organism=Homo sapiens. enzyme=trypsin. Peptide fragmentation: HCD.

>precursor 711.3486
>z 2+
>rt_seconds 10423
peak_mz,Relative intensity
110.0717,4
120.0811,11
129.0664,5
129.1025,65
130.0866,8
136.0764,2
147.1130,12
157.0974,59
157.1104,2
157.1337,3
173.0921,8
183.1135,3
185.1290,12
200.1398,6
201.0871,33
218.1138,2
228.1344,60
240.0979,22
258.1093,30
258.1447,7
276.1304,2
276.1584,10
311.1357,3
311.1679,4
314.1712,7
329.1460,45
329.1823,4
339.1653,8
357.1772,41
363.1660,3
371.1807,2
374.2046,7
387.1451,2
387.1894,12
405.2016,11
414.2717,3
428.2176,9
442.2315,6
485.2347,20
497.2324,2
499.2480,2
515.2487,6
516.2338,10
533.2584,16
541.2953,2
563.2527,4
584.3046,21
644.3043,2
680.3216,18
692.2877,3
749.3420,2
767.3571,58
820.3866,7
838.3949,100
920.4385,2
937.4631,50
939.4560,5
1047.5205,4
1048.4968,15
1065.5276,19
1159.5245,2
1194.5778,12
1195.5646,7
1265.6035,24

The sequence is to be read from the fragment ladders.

At charge 2+, a precursor m/z of 711.3486 gives a neutral mass of 1420.683 Da.

The y series is read from the C-terminus and starts from water plus a proton (19.018):
y1 147.1130: +128.0952 = K
y2 276.1584: +129.0454 = E
y3 405.2016: +129.0432 = E
y4 533.2584: +128.0568 = Q
y5 680.3216: +147.0632 = F
y6 767.3571: +87.0355 = S
y7 838.3949: +71.0378 = A
y8 937.4631: +99.0682 = V
y9 1065.5276: +128.0645 = Q
y11 1265.6035: +200.0759 = a gap (could be A + E, in either order)
From: last y ion; to: whole peptide (MH+); difference: 156.09 = a gap (could be R, or G + V, in either order)

b ions read from the N-terminal end; the starting point is a proton (1.007):
b ion 157.0974: +156.0901 = a gap (could be R, or G + V, in either order)
b ion 228.1344: +71.0370 = A
b ion 357.1772: +129.0428 = E
b ion 485.2347: +128.0575 = Q
b ion 584.3046: +99.0699 = V

These steps get as far as <gap 156.0901>AEQVASFQEEK, leaving the gaps open.

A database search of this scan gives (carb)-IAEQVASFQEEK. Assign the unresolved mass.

156.0901 = (carb)-I (calculated 156.090)
Peptide mass: 1420.683 Da (calculated).

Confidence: confident, 99%
Assignments: [(120.0811, "imm(F)"), (129.1025, "a1"), (130.0866, "y1-NH3"), (147.1130, "y1"), (157.0974, "b1"), (173.0921, "internal-AE-CO"), (200.1398, "a2"), (201.0871, "internal-AE"), (228.1344, "b2"), (240.0979, "internal-EQ-H2O"), (258.1093, "internal-EQ"), (258.1447, "y2-H2O"), (276.1584, "y2"), (311.1357, "internal-AEQ-H2O"), (329.1460, "internal-AEQ"), (329.1823, "a3"), (339.1653, "b3-H2O"), (357.1772, "b3"), (363.1660, "internal-SFQ"), (387.1894, "y3-H2O"), (405.2016, "y3"), (428.2176, "internal-AEQV"), (485.2347, "b4"), (515.2487, "y4-H2O"), (516.2338, "y4-NH3"), (533.2584, "y4"), (584.3046, "b5"), (680.3216, "y5"), (749.3420, "y6-H2O"), (767.3571, "y6"), (820.3866, "y7-H2O"), (838.3949, "y7"), (920.4385, "y8-NH3"), (937.4631, "y8"), (1047.5205, "y9-H2O"), (1048.4968, "y9-NH3"), (1065.5276, "y9"), (1265.6035, "y11")]